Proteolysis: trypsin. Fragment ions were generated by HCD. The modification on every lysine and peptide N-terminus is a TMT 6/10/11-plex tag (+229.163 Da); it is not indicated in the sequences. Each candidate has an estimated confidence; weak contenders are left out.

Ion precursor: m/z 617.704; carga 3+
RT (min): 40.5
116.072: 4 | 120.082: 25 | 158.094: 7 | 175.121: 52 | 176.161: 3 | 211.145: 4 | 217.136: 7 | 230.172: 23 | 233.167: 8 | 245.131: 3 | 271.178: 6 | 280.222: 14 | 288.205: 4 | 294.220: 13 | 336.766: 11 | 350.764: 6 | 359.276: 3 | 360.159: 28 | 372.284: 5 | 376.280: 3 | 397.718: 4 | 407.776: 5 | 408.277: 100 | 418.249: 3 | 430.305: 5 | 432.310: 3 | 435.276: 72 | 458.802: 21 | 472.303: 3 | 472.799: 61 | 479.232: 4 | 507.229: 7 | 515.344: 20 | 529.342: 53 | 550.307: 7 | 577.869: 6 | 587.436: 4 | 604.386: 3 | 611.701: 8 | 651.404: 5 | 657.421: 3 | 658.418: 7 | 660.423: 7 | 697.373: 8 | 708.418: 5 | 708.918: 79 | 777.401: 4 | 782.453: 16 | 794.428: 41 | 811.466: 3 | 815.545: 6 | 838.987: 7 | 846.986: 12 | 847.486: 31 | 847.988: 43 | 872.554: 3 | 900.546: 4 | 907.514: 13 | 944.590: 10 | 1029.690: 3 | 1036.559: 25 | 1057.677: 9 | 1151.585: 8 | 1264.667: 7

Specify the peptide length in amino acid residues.
It contains 11 residues.

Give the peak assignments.
y1 (175.121), y2 (288.205), y3 (435.276), y4 (550.307), y5 (697.373), y6 (794.428), y6++ (397.718), y7 (907.514), y8 (1036.559), y9 (1151.585), y10 (1264.667), b1 (587.436), b1++ (294.220), b2++ (350.764), b3 (815.545), b3++ (408.277), b4 (944.590), b4++ (472.799), b5 (1057.677), b5++ (529.342), b6++ (577.869), b7++ (651.404), b8++ (708.918), b9++ (782.453), y1-NH3 (158.094), y2-NH3 (271.178), y3-NH3 (418.249), y6-NH3 (777.401), precursor-H2O+++ (611.701), internal LP (211.145), internal PF-CO (217.136), internal PF (245.131), internal PFD (360.159), internal PFDF (507.229), F immonium (120.082), cleaved tag (230.172)

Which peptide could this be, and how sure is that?
KIDELPFDFIR (99%)